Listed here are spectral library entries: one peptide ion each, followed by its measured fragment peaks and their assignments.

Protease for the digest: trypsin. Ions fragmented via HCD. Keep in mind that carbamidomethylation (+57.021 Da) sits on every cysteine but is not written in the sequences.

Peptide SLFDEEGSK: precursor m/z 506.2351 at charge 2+
<peaks>
173.128 / 999 a_2
811.346 / 712 y_7
120.081 / 393 imm. F
201.123 / 259 b_2
664.277 / 224 y_6
136.076 / 164
175.119 / 147
147.112 / 134 y_1
549.252 / 132 y_5
129.102 / 128 y_1-H2O
291.165 / 108 y_3
303.176 / 94
304.161 / 92
130.086 / 68 y_1-NH3
234.144 / 65 y_2
233.164 / 65 internal LF-CO
244.165 / 55
750.367 / 39
143.117 / 37
244.092 / 37
133.060 / 36
300.060 / 35
159.076 / 35
173.092 / 34
419.995 / 33
420.208 / 33 y_4
418.206 / 33
127.199 / 32
187.108 / 31
166.086 / 31
199.624 / 30
714.354 / 30
127.186 / 28
246.182 / 28
155.081 / 27
537.266 / 27
213.086 / 27
709.340 / 27
183.113 / 26 b_2-H2O
169.097 / 26
465.237 / 25
301.059 / 25
226.082 / 24
249.162 / 24
665.268 / 24
147.076 / 24
185.092 / 24
203.102 / 24
299.061 / 24
357.711 / 23
302.150 / 23
274.155 / 22
201.088 / 21
526.250 / 21
261.124 / 21
402.193 / 21 y_4-H2O
128.107 / 20
130.050 / 20
216.097 / 20
235.107 / 20
255.146 / 19
261.158 / 19 internal LF
166.054 / 19
185.055 / 18
</peaks>
Reliability: 99%

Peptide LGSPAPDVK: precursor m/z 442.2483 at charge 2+
<peaks>
246.181 / 999 y_2
626.349 / 969 y_6
458.260 / 795 y_4
171.113 / 774 b_2
129.102 / 723 y_1-H2O
770.404 / 655 y_8
313.678 / 432 y_6²⁺
120.081 / 342
244.165 / 340
335.223 / 334
147.112 / 333 y_1
136.076 / 323
529.297 / 308 y_5
238.118 / 305
200.102 / 304
348.190 / 302 y_7-H2O²⁺
381.176 / 288 internal PAPD
555.349 / 281
143.118 / 274 a_2
187.144 / 257
258.145 / 251 b_3
713.384 / 236 y_7
669.440 / 234
385.711 / 230
183.076 / 226
666.380 / 212
169.097 / 199 internal PA
450.196 / 186
684.390 / 183
130.086 / 176 y_1-NH3
173.128 / 161
771.418 / 155
175.118 / 148
312.155 / 146 internal PDV
357.197 / 144 y_7²⁺
213.087 / 137 internal PD
141.101 / 127 internal PA-CO
376.701 / 116 y_8-H2O²⁺
228.170 / 113 y_2-H2O
283.140 / 108
480.244 / 108 internal PAPDV
473.318 / 107
157.097 / 104 internal SP-CO
145.061 / 99 internal GS
185.092 / 99 internal SP
312.670 / 99
169.133 / 98
213.123 / 94
226.155 / 89
752.397 / 88 y_8-H2O
233.131 / 86
468.208 / 84
260.124 / 84
475.254 / 83
673.372 / 82
215.139 / 82
139.086 / 80
795.419 / 78
183.149 / 75
219.149 / 75
167.081 / 74 internal SP-H2O
474.228 / 74
226.118 / 71
197.129 / 70
</peaks>
Reliability: 99%

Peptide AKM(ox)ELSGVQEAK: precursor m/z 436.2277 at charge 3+
<peaks>
129.102 / 999 y_1-H2O
631.341 / 750 y_6
718.373 / 678 y_7
458.224 / 632 y_4-NH3
475.251 / 533 y_4
281.157 / 484
218.150 / 361 y_2
457.241 / 347 y_4-H2O
476.212 / 328 b_4
147.113 / 300 y_1
277.085 / 248 internal M(ox)E
574.321 / 232 y_5
329.181 / 193 y_3-H2O
130.087 / 164 y_1-NH3
347.195 / 162 y_3
258.110 / 159 internal QE
249.158 / 157
390.168 / 143 internal M(ox)EL
733.354 / 141 b_7
200.139 / 134 b_2
700.367 / 123 y_7-H2O
120.080 / 121
433.174 / 117
715.344 / 115 b_7-H2O
272.151 / 113
175.119 / 111
426.746 / 111
589.304 / 104 b_5
350.691 / 103
641.367 / 100
201.123 / 97 y_2-NH3
240.097 / 95 internal QE-H2O
329.143 / 92 internal QEA
157.096 / 83 internal GV
126.923 / 58
525.302 / 56 b_5-CH4SO
430.223 / 55 parent-H2O³⁺
136.076 / 53
145.061 / 52 internal SG
272.646 / 48
238.610 / 46 b_4²⁺
501.240 / 46
324.671 / 46
306.669 / 45
439.227 / 41
287.661 / 41 y_5²⁺
357.179 / 41 internal VQE
440.214 / 41
485.236 / 40
669.351 / 40 b_7-CH4SO
394.207 / 39
244.129 / 39 internal SGV
126.934 / 37
311.171 / 37
414.196 / 37 internal GVQE
226.153 / 36
742.406 / 35
571.269 / 35
701.352 / 34 y_7-NH3
393.713 / 33
415.222 / 32
198.676 / 32
285.156 / 32 internal GVQ
176.106 / 31
</peaks>
Reliability: 99%